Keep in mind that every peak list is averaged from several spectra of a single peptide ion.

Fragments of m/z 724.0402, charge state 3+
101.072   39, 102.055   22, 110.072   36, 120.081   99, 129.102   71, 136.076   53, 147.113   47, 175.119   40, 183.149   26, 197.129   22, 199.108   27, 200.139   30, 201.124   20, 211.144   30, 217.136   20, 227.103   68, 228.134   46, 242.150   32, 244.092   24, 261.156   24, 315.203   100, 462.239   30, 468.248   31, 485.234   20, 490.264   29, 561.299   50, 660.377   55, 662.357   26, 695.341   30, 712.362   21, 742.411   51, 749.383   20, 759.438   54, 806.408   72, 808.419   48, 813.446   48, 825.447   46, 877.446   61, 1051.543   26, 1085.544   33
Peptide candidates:
* AGLNEINLPELQ(+0.98)AGSSIM(+15.99)PAK 50%
* AGLNEIN(+0.98)LPELQAGSSIM(+15.99)PAK 45%
Protein: Aspartate ammonia-lyase (aspA, P0AC38)
Position in protein: 307-327
Species: Escherichia coli
Ion assignments (first sequence): y3 at 315.203, y8 at 806.408, y1-18 at 129.102, y9 at 877.446, y8-64 at 742.411, b8-17 at 808.419, y9-64 at 813.446, y1 at 147.113, b8 at 825.447, a2 at 101.072, parent^2+ at 1085.544, b3 at 242.150, y4 at 462.239, y2-18 at 200.139, b7-17 at 695.341, b10 at 1051.543, y6 at 662.357, imm E at 102.055, b7 at 712.362, b5 at 485.234, y7 at 749.383, y2-17 at 201.124

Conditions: The sample under study is from Escherichia coli. Fragmentation mode: HCD.